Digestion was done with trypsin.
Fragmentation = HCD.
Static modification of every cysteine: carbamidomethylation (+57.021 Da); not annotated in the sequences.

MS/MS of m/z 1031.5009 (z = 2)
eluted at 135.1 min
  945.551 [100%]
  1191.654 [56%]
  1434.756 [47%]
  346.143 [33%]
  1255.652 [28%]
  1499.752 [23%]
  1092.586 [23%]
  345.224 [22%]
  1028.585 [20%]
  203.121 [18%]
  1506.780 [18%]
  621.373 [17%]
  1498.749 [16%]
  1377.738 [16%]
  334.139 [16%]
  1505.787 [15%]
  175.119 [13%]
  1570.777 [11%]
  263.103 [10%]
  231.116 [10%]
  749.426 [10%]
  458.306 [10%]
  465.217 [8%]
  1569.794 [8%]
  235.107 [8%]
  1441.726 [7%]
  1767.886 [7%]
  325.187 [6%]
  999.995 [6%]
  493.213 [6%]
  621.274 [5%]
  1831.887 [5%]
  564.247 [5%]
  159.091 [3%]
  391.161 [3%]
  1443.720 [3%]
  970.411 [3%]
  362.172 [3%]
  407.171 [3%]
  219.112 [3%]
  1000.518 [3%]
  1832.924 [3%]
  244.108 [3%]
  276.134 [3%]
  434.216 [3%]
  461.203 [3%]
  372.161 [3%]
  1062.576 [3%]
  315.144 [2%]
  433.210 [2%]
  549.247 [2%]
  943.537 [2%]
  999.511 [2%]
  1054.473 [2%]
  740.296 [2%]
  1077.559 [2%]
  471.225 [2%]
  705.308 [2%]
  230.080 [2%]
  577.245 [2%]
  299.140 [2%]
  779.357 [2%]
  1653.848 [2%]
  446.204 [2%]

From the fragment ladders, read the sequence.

The precursor sits at m/z 1031.5009 with charge 2+, so the neutral mass is 2060.987 Da.

Here is the y series, read from the C-terminus and starting from water plus a proton (19.018):
y1 175.119: +156.101 = R
y3 345.224: +170.105 = a gap, perhaps A + V, or G + L/I
y4 458.306: +113.082 = L/I
y5 621.373: +163.067 = Y
y6 749.426: +128.053 = Q
y8 945.551: +196.125 = a gap, perhaps P + V
y9 1092.586: +147.035 = M(+15.99)
y10 1255.652: +163.066 = Y
y11 1441.726: +186.074 = W
y12 1498.749: +57.023 = G
y13 1569.794: +71.045 = A
y15 1831.887: +262.093 = a gap, perhaps D + F, or M + M
Final y -> MH+: 230.11 = a gap, perhaps E + T, or M + V

b series, N-terminal residue first, counted from a proton (1.007):
b2 231.116: +230.109 = a gap, perhaps E + T, or M + V
b3 346.143: +115.027 = D
b4 493.213: +147.070 = F
b5 564.247: +71.034 = A
b6 621.274: +57.027 = G
b8 970.411: +349.137 = a gap, perhaps W + Y

These singly charged ions give only part of the sequence: [gap 230.109]DFAGWYM[Oxidation][gap 196.125]QYL[gap 170.105]R. Leu and Ile weigh the same, so both are written L.

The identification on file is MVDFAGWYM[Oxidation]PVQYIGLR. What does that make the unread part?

MV accounts for the 230.109 gap (calc. 230.109).
PV accounts for the 196.125 gap (calc. 196.121).
GL accounts for the 170.105 gap (calc. 170.106).
The peptide's calculated mass is 2060.985 Da.

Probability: 99%
Labelled peaks: immonium W = 159.091; y1 = 175.119; a2 = 203.121; int FA = 219.112; b2 = 231.116; int DF-CO = 235.107; int GW = 244.108; int DF = 263.103; int FAG = 276.134; int AGW = 315.144; int PVQ = 325.187; int DFA = 334.139; y3 = 345.224; b3 = 346.143; int VDF = 362.172; int DFAG = 391.161; int GWY = 407.171; int VDFA = 433.210; y4 = 458.306; a4 = 465.217; b4 = 493.213; b5 = 564.247; b6 = 621.274; y5 = 621.373; y6 = 749.426; y8 = 945.551; b8 = 970.411; y9-CH4SO = 1028.585; y9 = 1092.586; y10-CH4SO = 1191.654; y10 = 1255.652; y11-CH4SO = 1377.738; y12-CH4SO = 1434.756; y11 = 1441.726; y12 = 1498.749; y12 M+1 = 1499.752; y13-CH4SO = 1505.787; y13-CH4SO M+1 = 1506.780; y13 = 1569.794; y15-CH4SO = 1767.886; y15 = 1831.887